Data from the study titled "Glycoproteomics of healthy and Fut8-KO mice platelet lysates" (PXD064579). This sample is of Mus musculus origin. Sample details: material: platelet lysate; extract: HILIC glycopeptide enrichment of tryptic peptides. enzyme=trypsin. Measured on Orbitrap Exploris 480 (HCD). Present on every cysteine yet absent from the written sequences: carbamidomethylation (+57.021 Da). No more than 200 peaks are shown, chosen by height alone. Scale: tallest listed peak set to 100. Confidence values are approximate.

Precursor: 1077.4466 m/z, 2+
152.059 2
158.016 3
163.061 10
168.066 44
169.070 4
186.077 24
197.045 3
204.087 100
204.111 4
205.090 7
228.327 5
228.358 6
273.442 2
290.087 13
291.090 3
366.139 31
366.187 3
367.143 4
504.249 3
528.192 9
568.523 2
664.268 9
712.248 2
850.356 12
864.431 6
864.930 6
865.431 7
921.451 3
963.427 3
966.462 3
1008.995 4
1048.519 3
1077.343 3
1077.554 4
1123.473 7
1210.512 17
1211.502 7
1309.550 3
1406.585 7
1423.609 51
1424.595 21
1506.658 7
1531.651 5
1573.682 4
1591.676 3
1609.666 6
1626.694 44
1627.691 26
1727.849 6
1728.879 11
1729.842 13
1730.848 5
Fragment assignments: 504.249 y4 | 664.268 y5 +C | 850.356 y6 +W | 963.427 y7 +L | 1123.473 y8 +C | 1210.512 y9 +S | 1309.550 y10 +V | 168.066 oxonium HexNAc-2H2O | 186.077 oxonium HexNAc-H2O | 204.087 oxonium HexNAc | 366.139 oxonium HexHexNAc | 528.192 oxonium Hex2HexNAc | 1423.609 Y0 | 1626.694 Y1 | 169.070 oxonium HexNAc-2H2O isotope | 205.090 oxonium HexNAc isotope | 367.143 oxonium HexHexNAc isotope | 1627.691 Y1 isotope
Rank 1: N(+730.26)VSCLWCNENK - 0.90
Elemental formula: C86H136N20O40S2
Error: +5.7 ppm
Bonds covered: 7 of 10
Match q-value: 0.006
Protein match: Pituitary tumor-transforming gene 1 protein-interacting protein (Pttg1ip, Q8R143)
Species: Mus musculus
Observed mass: 2152.879 Da
Stretches of unproven order: N8-K11